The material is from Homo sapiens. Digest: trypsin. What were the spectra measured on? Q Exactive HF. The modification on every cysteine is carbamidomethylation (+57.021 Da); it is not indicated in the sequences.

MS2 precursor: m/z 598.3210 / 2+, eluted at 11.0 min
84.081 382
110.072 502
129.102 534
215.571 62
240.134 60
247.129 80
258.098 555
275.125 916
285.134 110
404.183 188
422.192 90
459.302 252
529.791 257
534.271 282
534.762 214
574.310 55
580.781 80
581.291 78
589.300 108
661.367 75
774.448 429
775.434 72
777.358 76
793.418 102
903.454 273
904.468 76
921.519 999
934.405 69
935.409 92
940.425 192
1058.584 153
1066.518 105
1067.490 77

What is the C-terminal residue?
Lysine, symbol K.

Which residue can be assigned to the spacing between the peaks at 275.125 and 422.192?
Measured gap 147.067 versus residue mass 147.068: a match to phenylalanine (F).

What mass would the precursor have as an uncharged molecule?
Subtract 1.00728 from the m/z and multiply the result by 2: 1194.627 Da.

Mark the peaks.
459.302	y4
661.367	y6 +SD
774.448	y7 +I
921.519	y8 +F
1058.584	y9 +H
529.791	y9(2+)
275.125	b2 +HH
422.192	b3 +F
129.102	y1-H2O
404.183	b3-H2O
247.129	a2
285.134	HF internal
84.081	immonium K-NH3
110.072	immonium H

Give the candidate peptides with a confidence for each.
* HHFISDGVRK 0.99

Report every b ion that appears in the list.
b2 and b3.